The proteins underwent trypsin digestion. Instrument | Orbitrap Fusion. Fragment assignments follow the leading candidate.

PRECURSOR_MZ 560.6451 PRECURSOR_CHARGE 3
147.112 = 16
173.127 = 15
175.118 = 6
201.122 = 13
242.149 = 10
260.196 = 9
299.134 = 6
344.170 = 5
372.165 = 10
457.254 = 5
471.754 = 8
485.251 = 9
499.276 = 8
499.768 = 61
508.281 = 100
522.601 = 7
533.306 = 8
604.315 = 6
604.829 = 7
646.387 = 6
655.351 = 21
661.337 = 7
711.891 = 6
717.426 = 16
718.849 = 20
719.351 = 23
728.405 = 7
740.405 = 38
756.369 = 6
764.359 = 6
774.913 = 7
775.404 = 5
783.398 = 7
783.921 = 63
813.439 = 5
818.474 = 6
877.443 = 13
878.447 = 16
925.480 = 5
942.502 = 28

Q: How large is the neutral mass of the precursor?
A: Applying (m/z − 1.00728) × 3 yields 1678.913 Da.

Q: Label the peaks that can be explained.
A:
| m/z | ion |
|---|---|
| 147.112 | y1 +K |
| 260.196 | y2 +L |
| 604.829 | y10^2 |
| 655.351 | y11^2 +T |
| 711.891 | y12^2 +L |
| 740.405 | y13^2 +G |
| 783.921 | y14^2 +S |
| 201.122 | b2 +IS |
| 774.913 | y14-18^2 |
| 775.404 | y14-17^2 |
| 173.127 | a2 |

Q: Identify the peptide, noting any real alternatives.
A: ISGLTSEQAKEYLLK (99%)

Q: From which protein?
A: Ribonuclease Y (rny, A0A3E2VJV6, Enterocloster citroniae), residues 143 to 157; number of other genes with the same peptide: 2.

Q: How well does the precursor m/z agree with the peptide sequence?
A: That is an error of -0.4 ppm, since the calculated m/z is 560.6453.

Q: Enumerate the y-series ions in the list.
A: y1, y2, y10, y11, y12, y13 and y14.

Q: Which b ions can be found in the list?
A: b2.